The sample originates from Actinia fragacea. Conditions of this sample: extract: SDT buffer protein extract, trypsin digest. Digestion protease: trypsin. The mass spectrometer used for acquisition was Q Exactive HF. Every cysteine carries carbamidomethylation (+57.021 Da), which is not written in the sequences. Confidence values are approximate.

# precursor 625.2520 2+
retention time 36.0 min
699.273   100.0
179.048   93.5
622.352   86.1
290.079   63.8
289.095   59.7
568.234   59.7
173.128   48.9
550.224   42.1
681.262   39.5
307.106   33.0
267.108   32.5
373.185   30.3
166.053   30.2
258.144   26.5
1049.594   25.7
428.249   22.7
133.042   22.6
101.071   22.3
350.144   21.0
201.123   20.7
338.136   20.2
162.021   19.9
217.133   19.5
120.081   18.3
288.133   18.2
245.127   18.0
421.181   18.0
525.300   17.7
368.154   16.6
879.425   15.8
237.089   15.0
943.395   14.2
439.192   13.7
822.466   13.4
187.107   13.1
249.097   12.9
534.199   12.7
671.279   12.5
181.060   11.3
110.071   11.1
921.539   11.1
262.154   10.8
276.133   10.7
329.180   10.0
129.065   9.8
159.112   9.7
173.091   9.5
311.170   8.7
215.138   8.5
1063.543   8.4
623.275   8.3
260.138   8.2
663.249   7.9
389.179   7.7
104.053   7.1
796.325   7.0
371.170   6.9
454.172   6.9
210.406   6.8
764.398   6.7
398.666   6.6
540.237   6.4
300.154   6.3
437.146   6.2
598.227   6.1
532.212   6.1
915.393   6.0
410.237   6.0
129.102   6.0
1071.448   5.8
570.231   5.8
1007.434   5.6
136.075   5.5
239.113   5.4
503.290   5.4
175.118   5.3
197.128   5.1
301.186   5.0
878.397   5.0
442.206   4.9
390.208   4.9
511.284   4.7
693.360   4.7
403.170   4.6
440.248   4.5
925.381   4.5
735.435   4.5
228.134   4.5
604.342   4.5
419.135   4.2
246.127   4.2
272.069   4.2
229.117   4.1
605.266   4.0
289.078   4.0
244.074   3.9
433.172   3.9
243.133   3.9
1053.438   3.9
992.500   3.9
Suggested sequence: EHTAEMPFQC
ID confidence: 99%
Mass error: -0.7 ppm
Bond coverage: 8 of 9
Protein match: ZP domain-containing protein-like (LOC116301744, A0A6P8IIX3)
Location: 128-137
Precursor neutral mass: 1248.489 Da
Cleavage: one end was not made by the enzyme
Fragment ions: 179.048 -> y1, 307.106 -> y2, 454.172 -> y3, 267.108 -> b2, 368.154 -> b3, 439.192 -> b4, 568.234 -> b5, 699.273 -> b6, 350.144 -> b6^2, 796.325 -> b7, 398.666 -> b7^2, 943.395 -> b8, 1071.448 -> b9, 289.095 -> y2-H2O, 290.079 -> y2-NH3, 437.146 -> y3-NH3, 534.199 -> y4-NH3, 249.097 -> b2-H2O, 421.181 -> b4-H2O, 550.224 -> b5-H2O, 681.262 -> b6-H2O, 925.381 -> b8-H2O, 1053.438 -> b9-H2O, 239.113 -> a2, 540.237 -> a5, 671.279 -> a6, 915.393 -> a8, 173.091 -> int TA, 217.133 -> int PF-CO, 245.127 -> int PF, 276.133 -> int FQ, 373.185 -> int PFQ, 433.172 -> int TAEM, 101.071 -> immonium Q, 104.053 -> immonium M, 110.071 -> immonium H, 120.081 -> immonium F, 133.042 -> immonium C(cam)